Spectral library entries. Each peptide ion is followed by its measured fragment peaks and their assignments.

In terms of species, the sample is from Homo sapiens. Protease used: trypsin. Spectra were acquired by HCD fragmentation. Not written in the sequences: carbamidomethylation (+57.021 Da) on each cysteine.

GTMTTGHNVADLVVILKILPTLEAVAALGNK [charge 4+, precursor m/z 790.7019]
101.071	9
102.056	24 <E immonium>
104.054	15 <M immonium>
110.072	13 <H immonium>
120.081	45
129.103	100 <y(1)-H2O>
130.087	12 <y(1)-NH3>
136.076	29
143.118	15 <internal VA-CO>
147.113	19 <y(1)>
171.113	23 <internal VA>
175.119	11
181.097	14 <internal PT-H2O>
185.128	9 <internal AL>
185.165	11 <internal LV-CO>
199.109	10 <internal PT>
201.124	23 <internal DL-CO>
213.159	11 <internal LV>
215.141	10 <internal TL>
226.118	17
229.118	7 <internal DL>
241.082	8
242.150	15 <internal AVA>
242.186	16 <internal LK>
244.130	9 <y(2)-NH3>
258.109	7
261.157	17 <y(2)>
283.142	10
294.182	9 <internal LPT-H2O>
300.157	7 <internal ADL>
312.192	8 <internal LPT>
313.187	8 <internal AVAA>
318.177	39 <y(3)>
355.270	11 <internal ILK>
431.262	32 <y(4)>
441.236	14 <internal PTLE>
468.352	10 <internal ILKI>
502.299	34 <y(5)>
543.232	15 <b(11)²⁺>
543.741	8
573.336	63 <y(6)>
591.274	9 <b(12)-NH3²⁺>
599.781	21 <b(12)²⁺>
649.317	23 <b(13)²⁺>
666.458	8
672.404	31 <y(7)>
698.851	16 <b(14)²⁺>
724.879	12
737.365	12
743.442	29 <y(8)>
755.384	8 <b(15)²⁺>
808.405	15
872.491	17 <y(9)>
879.437	8
899.404	10 <b(9)>
932.520	14 <b(18)²⁺>
989.062	13 <b(19)²⁺>
1085.465	25 <b(11)>
1183.650	8
1198.541	18 <b(12)>
1199.561	15
1297.610	14 <b(13)>
1396.695	11 <b(14)>
1509.793	10 <b(15)>
Estimated probability: 99%

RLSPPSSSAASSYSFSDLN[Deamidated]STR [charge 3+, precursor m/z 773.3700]
101.071	6
102.055	7
110.072	29
115.087	6
120.081	100 <F immonium>
129.103	69
130.087	16
136.076	77 <Y immonium>
147.113	20
157.134	6
158.093	8 <y(1)-NH3>
173.129	6 <internal LS-CO>
175.119	55 <y(1)>
185.092	11 <internal SP>
187.143	7
199.181	6
201.123	14 <internal LS>
207.113	16
212.103	6
215.139	15
226.118	12
232.112	6
232.140	7
233.165	18
251.102	14 <internal SY>
261.159	17
288.202	6
295.143	6
357.222	6 <b(3)>
363.199	69 <y(3)>
364.150	18
367.188	7
388.705	26
397.713	7 <b(8)-H2O²⁺>
409.694	6
433.230	29 <b(9)-H2O²⁺>
450.244	6
453.208	6
474.283	7
478.224	25 <y(4)>
591.313	43 <y(5)>
628.344	8
660.312	6
706.337	8 <y(6)>
728.336	5
793.370	27 <y(7)>
794.416	22 <b(8)-H2O>
813.429	5
840.915	6
859.380	14
873.408	6
883.458	22 <b(9)>
923.377	14
926.512	6 <a(10)>
940.438	23 <y(8)>
954.491	17 <b(10)>
1006.569	7
1027.470	35 <y(9)>
1041.522	6 <b(11)>
1042.539	6
1071.469	8
1103.622	6
1110.552	15 <b(12)-H2O>
1111.541	7 <b(12)-NH3>
Estimated probability: 99%